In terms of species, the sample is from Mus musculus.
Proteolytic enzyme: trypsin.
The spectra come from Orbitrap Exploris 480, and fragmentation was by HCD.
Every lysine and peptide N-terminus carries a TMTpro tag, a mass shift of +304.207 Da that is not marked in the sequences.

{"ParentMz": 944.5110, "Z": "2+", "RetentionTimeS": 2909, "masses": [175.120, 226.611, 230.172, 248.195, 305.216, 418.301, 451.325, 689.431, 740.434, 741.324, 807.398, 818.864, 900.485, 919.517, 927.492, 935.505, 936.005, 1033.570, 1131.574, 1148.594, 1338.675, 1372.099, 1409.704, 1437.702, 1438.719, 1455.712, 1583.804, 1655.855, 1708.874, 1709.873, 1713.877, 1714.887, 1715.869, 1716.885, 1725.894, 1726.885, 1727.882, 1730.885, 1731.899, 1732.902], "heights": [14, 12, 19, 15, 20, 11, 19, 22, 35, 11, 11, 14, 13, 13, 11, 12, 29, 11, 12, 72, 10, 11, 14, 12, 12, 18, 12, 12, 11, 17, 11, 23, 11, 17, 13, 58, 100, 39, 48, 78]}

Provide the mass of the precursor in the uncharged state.
Using (m/z − 1.00728) × 2, the mass is 1887.007 Da.

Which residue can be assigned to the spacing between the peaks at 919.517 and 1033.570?
The distance between the peaks is 114.053, which fits the residue mass of asparagine (N), 114.043.

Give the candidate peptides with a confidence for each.
LRDTENDSMAK (confidence 0.98)

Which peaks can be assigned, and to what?
451.325 (y1) | 740.434 (y4) | 418.301 (b1) | 689.431 (b3) | 919.517 (b5) | 1033.570 (b6) | 1148.594 (b7) | 1437.702 (b10) | 1131.574 (b7-NH3) | 1409.704 (a10) | 935.505 (parent-H2O 2+) | 936.005 (parent-NH3 2+) | 305.216 (whole tag)

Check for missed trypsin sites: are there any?
1 found, after R2.

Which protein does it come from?
Formin-like protein 1 (Fmnl1, Q9JL26), residues 414 to 424.

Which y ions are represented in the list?
y1 and y4.

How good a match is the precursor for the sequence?
Calculation gives m/z 944.5081, hence an error of +3.0 ppm.